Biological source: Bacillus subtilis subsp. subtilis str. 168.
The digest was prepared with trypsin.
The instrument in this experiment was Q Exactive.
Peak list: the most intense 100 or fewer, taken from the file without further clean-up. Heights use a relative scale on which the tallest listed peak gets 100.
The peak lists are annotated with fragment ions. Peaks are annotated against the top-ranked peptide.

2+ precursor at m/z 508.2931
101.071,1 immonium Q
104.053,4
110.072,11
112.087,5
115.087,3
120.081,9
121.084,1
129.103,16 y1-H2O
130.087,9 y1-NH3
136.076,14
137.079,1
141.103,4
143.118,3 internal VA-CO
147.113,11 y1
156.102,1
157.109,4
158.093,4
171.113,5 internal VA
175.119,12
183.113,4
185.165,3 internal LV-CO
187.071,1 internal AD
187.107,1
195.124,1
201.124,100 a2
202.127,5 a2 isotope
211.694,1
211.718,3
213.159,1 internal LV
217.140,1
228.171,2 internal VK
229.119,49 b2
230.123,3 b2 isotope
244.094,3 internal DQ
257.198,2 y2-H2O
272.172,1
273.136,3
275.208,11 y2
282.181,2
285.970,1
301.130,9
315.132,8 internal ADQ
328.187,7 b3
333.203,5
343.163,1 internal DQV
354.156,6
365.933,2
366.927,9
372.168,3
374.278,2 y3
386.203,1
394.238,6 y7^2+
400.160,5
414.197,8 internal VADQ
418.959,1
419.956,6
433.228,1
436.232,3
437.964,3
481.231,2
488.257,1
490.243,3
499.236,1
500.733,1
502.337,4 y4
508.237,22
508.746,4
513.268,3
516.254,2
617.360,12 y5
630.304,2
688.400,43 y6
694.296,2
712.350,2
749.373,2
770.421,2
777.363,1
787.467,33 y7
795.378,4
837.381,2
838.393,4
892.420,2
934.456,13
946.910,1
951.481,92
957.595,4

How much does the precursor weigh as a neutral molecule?
Mass (neutral) 1014.572 Da, computed as (m/z − 1.00728) × 2.

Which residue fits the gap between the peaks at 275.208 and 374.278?
The step is 99.070; valine (V) has residue mass 99.068 and matches it.

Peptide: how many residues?
9 residues in total.

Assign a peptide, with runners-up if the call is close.
DLVADQVKK
ID confidence: very high

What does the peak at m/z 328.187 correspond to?
The peak at m/z 328.187 is the ion b3, which here means the first 3 residues (DLV), charge 1+.

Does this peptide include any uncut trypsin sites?
1 skipped, after K8.

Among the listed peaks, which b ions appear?
b2 and b3.

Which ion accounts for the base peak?
The peak at m/z 201.124 is a2: the first 2 residues (DL), charge 1+, minus CO.